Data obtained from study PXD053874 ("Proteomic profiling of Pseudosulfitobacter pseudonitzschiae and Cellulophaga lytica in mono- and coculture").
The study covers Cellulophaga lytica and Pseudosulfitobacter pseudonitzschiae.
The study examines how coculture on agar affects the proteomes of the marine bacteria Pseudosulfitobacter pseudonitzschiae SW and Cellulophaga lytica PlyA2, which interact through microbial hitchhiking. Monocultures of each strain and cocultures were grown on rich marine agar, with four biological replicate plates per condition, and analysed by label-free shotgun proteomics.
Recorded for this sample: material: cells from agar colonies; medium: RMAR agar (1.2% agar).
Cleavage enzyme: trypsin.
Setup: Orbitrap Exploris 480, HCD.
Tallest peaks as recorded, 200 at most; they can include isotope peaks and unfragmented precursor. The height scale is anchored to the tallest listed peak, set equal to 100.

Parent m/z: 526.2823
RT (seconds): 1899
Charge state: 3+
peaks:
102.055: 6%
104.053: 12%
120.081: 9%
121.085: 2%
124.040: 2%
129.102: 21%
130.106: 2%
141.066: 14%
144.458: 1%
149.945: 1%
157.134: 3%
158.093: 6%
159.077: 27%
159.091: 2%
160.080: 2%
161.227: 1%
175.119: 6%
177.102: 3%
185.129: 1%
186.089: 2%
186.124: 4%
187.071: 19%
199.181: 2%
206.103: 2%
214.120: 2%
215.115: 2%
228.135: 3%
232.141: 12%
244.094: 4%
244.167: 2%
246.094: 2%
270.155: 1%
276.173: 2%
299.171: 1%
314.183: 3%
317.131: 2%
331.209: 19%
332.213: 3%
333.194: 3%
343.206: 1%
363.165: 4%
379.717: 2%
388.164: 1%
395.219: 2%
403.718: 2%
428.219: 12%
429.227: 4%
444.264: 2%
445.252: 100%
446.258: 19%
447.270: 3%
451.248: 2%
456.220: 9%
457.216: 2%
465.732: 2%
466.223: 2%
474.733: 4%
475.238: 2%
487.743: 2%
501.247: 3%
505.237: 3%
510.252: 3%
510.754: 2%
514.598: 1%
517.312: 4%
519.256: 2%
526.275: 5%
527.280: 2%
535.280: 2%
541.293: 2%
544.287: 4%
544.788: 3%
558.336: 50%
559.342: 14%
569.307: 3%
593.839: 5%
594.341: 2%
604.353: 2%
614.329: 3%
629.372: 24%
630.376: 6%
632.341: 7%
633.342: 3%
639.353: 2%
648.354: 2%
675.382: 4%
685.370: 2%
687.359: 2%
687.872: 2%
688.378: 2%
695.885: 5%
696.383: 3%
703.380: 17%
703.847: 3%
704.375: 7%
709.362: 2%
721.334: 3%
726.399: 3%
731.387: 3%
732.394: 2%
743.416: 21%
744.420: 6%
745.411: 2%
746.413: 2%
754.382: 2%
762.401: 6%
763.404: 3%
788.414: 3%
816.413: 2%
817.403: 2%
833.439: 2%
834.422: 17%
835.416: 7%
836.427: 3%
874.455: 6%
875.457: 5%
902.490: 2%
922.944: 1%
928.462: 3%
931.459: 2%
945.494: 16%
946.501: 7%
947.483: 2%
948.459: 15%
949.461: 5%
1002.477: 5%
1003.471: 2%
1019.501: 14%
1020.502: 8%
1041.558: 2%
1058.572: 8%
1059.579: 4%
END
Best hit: GEGFKIAMNALNVGR
P(correct): 99%
Elemental formula: C68H113N21O20S | Theoretical neutral mass: 1575.8191 Da | Precursor error: +3.8 ppm | Backbone bonds with an ion: 13 of 14 | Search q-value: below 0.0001 | Species: Cellulophaga lytica | Order not fixed by the main ion series: G1-E2
Peak labels: y1 (175.12), y2 (232.14), y3 (331.21), y4 (445.25), y5 (558.34), y6 (629.37), y7 (743.42), y8 (874.46), y9 (945.49), y10 (1058.57), y11^2 (593.84), y13^2 (695.89), b2 (187.07), b3 (244.09), b5 (519.26), b6 (632.34), b7 (703.38), b8 (834.42), b9 (948.46), b9^2 (474.73), b10 (1019.50), b10^2 (510.25), y1-NH3 (158.09), y2-NH3 (215.12), y3-NH3 (314.18), y9-NH3 (928.46), y10-NH3 (1041.56), b5-H2O (501.25), b6-H2O (614.33), b7-H2O (685.37), b8-H2O (816.41), b9-H2O^2 (465.73), b9-NH3^2 (466.22), b10-NH3 (1002.48), a2 (159.08), a7 (675.38), internal IA-CO (157.13), internal IA (185.13), internal NA (186.09), internal NV-CO (186.12), internal NV (214.12), internal LN (228.14), internal FK (276.17), internal NAL (299.17), internal GFK (333.19), internal AMNA (388.16), internal KIAM (444.26), imm(E) (102.06), imm(M) (104.05), imm(F) (120.08), imm(F) iso1 (121.09), a2 iso1 (160.08), y3 iso1 (332.21), y4 iso1 (446.26), b9^2 iso1 (475.24), b10^2 iso1 (510.75), y5 iso1 (559.34), y11^2 iso1 (594.34), y6 iso1 (630.38), b6 iso1 (633.34), y13^2 iso1 (696.38), y7 iso1 (744.42), y8 iso1 (875.46), y9 iso1 (946.50), b9 iso1 (949.46), b10-NH3 iso1 (1003.47), b10 iso1 (1020.50), y10 iso1 (1059.58)